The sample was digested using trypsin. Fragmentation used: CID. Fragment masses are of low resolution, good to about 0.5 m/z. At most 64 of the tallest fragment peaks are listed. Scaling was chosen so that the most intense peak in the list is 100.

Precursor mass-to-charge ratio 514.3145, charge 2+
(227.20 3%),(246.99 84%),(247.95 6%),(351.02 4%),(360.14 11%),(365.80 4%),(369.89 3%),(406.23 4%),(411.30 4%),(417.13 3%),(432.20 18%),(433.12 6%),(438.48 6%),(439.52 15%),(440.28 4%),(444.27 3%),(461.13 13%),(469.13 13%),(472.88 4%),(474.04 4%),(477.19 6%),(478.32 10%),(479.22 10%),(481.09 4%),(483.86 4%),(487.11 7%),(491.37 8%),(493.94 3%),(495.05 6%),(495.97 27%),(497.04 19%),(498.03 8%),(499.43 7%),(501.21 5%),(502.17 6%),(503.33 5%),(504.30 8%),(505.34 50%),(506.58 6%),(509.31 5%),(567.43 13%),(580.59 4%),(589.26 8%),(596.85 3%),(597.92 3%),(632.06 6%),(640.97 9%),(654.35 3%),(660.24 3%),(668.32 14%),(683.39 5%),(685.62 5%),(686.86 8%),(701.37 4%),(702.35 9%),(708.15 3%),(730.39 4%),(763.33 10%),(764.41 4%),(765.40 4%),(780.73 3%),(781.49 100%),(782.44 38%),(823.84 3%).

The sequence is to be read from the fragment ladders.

The neutral mass of the precursor (m/z 514.3145, 2+) is 1026.614 Da.

y series from the C-terminal end, starting value H2O + H+ (19.018):
y2 246.99: +227.97 = a gap that could be D + L/I, or E + V, or M + P, or N + N
y3 360.14: +113.15 = L/I
y4 461.13: +100.99 = T
y5 589.26: +128.13 = K/Q
y6 702.35: +113.09 = L/I
MH+ exceeds the last y ion by 325.27, corresponding to a gap, left open

Here is the b series, read from the N-terminus and starting from a proton (1.007):
b2 227.20: +226.19 = a gap that could be E + P, or L/I + L/I
b4 439.52: +212.32 = a gap that could be D + P, or L/I + V
b5 567.43: +127.91 = K/Q
b6 668.32: +100.89 = T
b7 781.49: +113.17 = L/I
Last b -> MH+ - H2O (whole peptide): 228.12 = a gap that could be D + L/I, or E + V, or M + P, or N + N

Between the cleavages of b 227.20 and y 702.35, by the precursor mass: 99.08 = V

That gives [gap 226.19]VL(K/Q)TL[gap 227.97]; these steps do not settle the rest. Any L could be I.

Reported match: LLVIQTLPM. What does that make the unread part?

226.19: LL, 226.168 by calculation
227.97: PM, 228.093 by calculation
The peptide's calculated mass is 1026.615 Da.

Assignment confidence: 0.99
Peak annotations: y2 246.99 | y3 360.14 | y4 461.13 | y5 589.26 | y6 702.35 | b2 227.20 | b4 439.52 | b5 567.43 | b6 668.32 | b7 781.49 | b7-H2O 763.33 | precursor-H2O 2+ 505.34 | b7 isotope 782.44